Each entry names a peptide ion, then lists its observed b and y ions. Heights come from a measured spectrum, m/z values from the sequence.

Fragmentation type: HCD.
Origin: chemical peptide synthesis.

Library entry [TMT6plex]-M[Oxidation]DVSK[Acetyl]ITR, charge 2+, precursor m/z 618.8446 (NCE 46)
    175.119 : 999 "y1"
    276.167 : 190 "y2"
    373.232 : 110 "y6++"
    389.251 : 110 "y3"
    492.233 : 90 "b2"
    559.356 : 240 "y4"
    591.301 : 50 "b3"
    646.388 : 150 "y5"
    678.333 : 60 "b4"
    745.457 : 769 "y6"
    860.484 : 360 "y7"

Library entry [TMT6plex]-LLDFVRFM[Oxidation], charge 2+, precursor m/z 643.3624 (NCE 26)
    166.053 : 143 "y1"
    313.122 : 143 "y2"
    343.254 : 285 "b1"
    487.305 : 285 "b6++"
    560.839 : 143 "b7++"
    571.365 : 999 "b3"
    715.360 : 714 "y5"
    718.434 : 143 "b4"
    817.502 : 143 "b5"
    943.471 : 285 "y7"

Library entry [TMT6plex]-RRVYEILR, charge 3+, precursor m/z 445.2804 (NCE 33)
    175.119 : 969 "y1"
    271.690 : 230 "b2++"
    288.203 : 70 "y2"
    321.224 : 40 "b3++"
    347.200 : 50 "y5++"
    386.271 : 50 "b1"
    401.287 : 360 "y3"
    402.756 : 70 "b4++"
    467.277 : 999 "b5++"
    474.785 : 230 "y7++"
    523.819 : 599 "b6++"
    530.330 : 200 "y4"
    580.361 : 949 "b7++"
    693.393 : 280 "y5"
    792.461 : 230 "y6"

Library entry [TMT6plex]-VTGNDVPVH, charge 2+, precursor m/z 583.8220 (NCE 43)
    156.077 : 999 "y1"
    255.145 : 50 "y2"
    329.239 : 130 "b1"
    352.198 : 40 "y3"
    430.286 : 60 "b2"
    487.308 : 50 "b3"
    601.351 : 110 "b4"
    716.378 : 969 "b5"
    815.446 : 100 "b6"
    912.499 : 30 "b7"

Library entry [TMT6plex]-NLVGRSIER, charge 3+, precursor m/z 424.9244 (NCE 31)
    175.119 : 699 "y1"
    252.642 : 10 "y4++"
    304.162 : 90 "y2"
    330.693 : 20 "y5++"
    344.213 : 420 "b1"
    359.204 : 50 "y6++"
    385.248 : 290 "b5++"
    408.738 : 50 "y7++"
    417.246 : 100 "y3"
    428.764 : 140 "b6++"
    457.297 : 999 "b2"
    465.280 : 100 "y8++"
    485.306 : 190 "b7++"
    504.278 : 430 "y4"
    549.827 : 949 "b8++"
    556.366 : 190 "b3"
    613.387 : 90 "b4"
    660.379 : 10 "y5"
    717.400 : 20 "y6"

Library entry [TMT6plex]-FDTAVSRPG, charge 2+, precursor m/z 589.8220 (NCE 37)
    173.092 : 789 "y2"
    329.193 : 50 "y3"
    377.239 : 180 "b1"
    416.225 : 80 "y4"
    492.266 : 719 "b2"
    503.780 : 929 "b7++"
    515.294 : 170 "y5"
    552.306 : 70 "b8++"
    586.331 : 160 "y6"
    593.313 : 320 "b3"
    664.350 : 969 "b4"
    687.378 : 999 "y7"
    763.419 : 539 "b5"
    802.405 : 320 "y8"
    850.451 : 240 "b6"